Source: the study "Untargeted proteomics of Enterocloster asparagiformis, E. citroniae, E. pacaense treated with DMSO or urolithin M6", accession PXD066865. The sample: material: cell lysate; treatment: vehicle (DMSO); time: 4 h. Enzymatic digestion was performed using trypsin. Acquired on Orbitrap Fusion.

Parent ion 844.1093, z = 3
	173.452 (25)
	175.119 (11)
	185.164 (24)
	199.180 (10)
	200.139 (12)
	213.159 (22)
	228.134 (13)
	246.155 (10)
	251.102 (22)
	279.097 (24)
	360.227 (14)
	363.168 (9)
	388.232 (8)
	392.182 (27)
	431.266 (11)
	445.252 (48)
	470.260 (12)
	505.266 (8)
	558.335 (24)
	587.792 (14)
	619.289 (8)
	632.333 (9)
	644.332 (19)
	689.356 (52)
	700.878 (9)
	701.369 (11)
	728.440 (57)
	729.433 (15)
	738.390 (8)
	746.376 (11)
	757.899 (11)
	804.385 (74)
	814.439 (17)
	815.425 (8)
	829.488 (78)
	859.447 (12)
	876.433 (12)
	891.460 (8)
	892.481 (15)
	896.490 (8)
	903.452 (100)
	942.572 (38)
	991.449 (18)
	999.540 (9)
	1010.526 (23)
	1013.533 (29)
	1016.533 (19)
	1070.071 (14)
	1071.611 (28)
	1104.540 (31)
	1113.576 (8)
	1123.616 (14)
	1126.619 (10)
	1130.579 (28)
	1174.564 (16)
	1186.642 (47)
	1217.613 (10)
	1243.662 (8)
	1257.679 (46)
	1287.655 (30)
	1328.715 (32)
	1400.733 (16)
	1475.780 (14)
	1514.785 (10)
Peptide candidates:
#1 N[Deamidated]YLITERPDAILNIVDGTNLER: firm, 98%
Calculated mass: 2529.3075 Da | Error: -0.6 ppm | Matched intensity: 47% | Cleavages seen: 13 of 21 | Precursor neutral mass: 2529.306 Da
Assigned peaks: 175.12 (y1), 185.16 (IV-CO internal), 200.14 (LN-CO internal), 213.16 (IV internal), 228.13 (LN internal), 251.10 (a2), 279.10 (b2), 392.18 (b3), 505.27 (b4), 587.79 (b10++), 632.33 (y5), 644.33 (b11++), 689.36 (y6), 700.88 (b12++), 757.90 (b13++), 804.39 (y7), 814.44 (b14++), 891.46 (b7), 903.45 (y8), 1013.53 (y18++), 1016.53 (y9), 1070.07 (y19++), 1126.62 (y20++), 1130.58 (y10), 1174.56 (b10), 1243.66 (y11), 1287.66 (b11), 1400.73 (b12), 1514.79 (b13)